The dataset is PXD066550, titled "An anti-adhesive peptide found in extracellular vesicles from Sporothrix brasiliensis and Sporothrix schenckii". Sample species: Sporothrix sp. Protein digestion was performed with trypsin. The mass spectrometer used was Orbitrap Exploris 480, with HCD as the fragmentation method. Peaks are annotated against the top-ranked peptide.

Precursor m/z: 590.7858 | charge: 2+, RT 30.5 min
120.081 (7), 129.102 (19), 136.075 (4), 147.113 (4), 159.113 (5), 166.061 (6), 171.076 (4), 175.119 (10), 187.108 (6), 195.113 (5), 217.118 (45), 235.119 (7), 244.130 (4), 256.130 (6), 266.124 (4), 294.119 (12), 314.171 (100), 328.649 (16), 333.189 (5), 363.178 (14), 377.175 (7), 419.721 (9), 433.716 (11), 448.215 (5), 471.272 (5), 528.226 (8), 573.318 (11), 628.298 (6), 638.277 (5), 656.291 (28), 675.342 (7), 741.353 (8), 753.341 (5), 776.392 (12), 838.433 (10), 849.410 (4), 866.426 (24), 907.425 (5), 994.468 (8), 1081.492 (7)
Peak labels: 175.119 [y(1) +R] | 333.189 [y(3) +SA] | 448.215 [y(4) +D] | 675.342 [y(6) +NI] | 776.392 [y(7) +T] | 907.425 [y(8) +M] | 994.468 [y(9) +S] | 1081.492 [y(10) +S] | 187.108 [b(2) +VS] | 256.130 [b(3)-H2O] | 159.113 [a(2)]
Putative peptide: VSSMTNIDSAR
Probability correct: 0.99
Modifications: none
Mass error: +1.4 ppm
Share of listed intensity explained: 16%
Measured neutral mass: 1179.557 Da